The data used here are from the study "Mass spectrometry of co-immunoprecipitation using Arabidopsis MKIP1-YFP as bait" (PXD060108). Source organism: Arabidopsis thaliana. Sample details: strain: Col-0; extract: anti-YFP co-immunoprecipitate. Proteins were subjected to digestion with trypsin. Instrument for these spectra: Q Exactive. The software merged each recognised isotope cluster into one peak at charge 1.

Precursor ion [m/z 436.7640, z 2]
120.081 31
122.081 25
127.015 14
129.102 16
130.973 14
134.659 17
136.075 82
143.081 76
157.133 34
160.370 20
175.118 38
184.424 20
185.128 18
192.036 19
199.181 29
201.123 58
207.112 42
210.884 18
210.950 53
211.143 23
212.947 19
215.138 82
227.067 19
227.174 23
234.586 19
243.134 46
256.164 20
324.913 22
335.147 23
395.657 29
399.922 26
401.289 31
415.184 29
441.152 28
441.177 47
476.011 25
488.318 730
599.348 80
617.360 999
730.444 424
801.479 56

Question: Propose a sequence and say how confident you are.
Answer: AAIESILR
Match confidence: almost certain, 99%

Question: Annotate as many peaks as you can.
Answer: 143.08 b2, 157.13 int. AI-CO, 175.12 y1, 185.13 int. AI, 199.18 int. IL-CO, 201.12 int. SI, 215.14 int. IE-CO, 227.17 int. IL, 243.13 int. IE, 256.16 b3, 401.29 y3, 488.32 y4, 599.35 y5-H2O, 617.36 y5, 730.44 y6, 801.48 y7

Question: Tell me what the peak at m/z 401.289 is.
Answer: m/z 401.289 corresponds to y3, i.e. the last 3 residues (ILR), charge 1+.

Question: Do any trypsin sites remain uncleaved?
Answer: Missed cleavages: none.

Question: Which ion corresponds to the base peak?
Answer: m/z 617.360 is identified as y5, representing the last 5 residues (ESILR), charge 1+.

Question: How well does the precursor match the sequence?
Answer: The theoretical value, m/z 436.7636, yields a relative error of +0.8 ppm.